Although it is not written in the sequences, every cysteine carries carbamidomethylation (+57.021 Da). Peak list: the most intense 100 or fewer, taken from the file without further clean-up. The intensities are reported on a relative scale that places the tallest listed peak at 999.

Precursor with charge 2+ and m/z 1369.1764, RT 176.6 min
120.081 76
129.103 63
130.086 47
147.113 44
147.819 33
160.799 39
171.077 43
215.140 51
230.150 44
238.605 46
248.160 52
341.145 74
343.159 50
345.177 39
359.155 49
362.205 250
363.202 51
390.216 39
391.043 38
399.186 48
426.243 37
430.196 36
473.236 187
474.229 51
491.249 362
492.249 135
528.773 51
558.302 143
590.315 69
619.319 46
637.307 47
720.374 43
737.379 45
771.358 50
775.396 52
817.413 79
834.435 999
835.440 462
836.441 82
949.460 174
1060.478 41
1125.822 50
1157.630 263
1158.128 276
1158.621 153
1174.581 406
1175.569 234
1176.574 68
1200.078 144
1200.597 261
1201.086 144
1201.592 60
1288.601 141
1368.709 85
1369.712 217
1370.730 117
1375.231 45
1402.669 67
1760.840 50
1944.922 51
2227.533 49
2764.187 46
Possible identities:
  ITSTSFGVNIDSLNNPQDPFVENTK [99%]
Modifications: none | Chemical formula: C119H185N31O43 | Monoisotopic mass: 2736.3243 Da | Mass error: +5.1 ppm | Intensity explained: 59% | Precursor neutral mass: 2736.338 Da
Explained peaks: imm(F) = 120.081; y1-H2O = 129.103; y1-NH3 = 130.086; y1 = 147.113; b2 = 215.140; y2-H2O = 230.150; y2 = 248.160; internal PQD = 341.145; internal NID = 343.159; y3-NH3 = 345.177; y3 = 362.205; internal NIDS = 430.196; y4-H2O = 473.236; y4-NH3 = 474.229; y4 = 491.249; y4 13C = 492.249; y5 = 590.315; b6-H2O = 619.319; b6 = 637.307; y6 = 737.379; b8-H2O = 775.396; y7-NH3 = 817.413; y7 = 834.435; y7 13C = 835.440; y7 13C2 = 836.441; y8 = 949.460; y9-NH3 = 1060.478; y10 = 1174.581; y11 = 1288.601; y12 = 1402.669; y17 = 1944.922

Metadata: Organism: Homo sapiens. The sample: method: Q Exactive, LC-MS/MS. Precursors were fragmented using HCD.